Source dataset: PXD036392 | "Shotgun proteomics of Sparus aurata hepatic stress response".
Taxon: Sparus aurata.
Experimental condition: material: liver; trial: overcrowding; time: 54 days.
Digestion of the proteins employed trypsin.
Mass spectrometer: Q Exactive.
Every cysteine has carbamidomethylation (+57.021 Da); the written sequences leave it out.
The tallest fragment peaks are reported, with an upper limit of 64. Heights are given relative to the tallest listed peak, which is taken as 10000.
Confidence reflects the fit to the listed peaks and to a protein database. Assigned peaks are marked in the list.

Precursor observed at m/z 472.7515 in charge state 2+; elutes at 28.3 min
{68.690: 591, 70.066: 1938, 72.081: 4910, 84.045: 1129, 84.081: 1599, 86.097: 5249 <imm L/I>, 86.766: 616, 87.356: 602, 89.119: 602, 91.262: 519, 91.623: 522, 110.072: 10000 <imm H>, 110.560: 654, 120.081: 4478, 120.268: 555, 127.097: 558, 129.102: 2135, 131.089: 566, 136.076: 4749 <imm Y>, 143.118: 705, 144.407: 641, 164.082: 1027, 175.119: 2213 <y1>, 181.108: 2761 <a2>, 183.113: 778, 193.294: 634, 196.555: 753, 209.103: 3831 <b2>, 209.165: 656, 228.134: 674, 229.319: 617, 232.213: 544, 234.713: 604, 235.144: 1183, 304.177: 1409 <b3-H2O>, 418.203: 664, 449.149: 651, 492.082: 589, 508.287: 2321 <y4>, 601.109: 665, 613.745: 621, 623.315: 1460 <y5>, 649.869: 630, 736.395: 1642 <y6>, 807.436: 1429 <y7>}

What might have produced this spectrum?
HAIDGLYR (99%)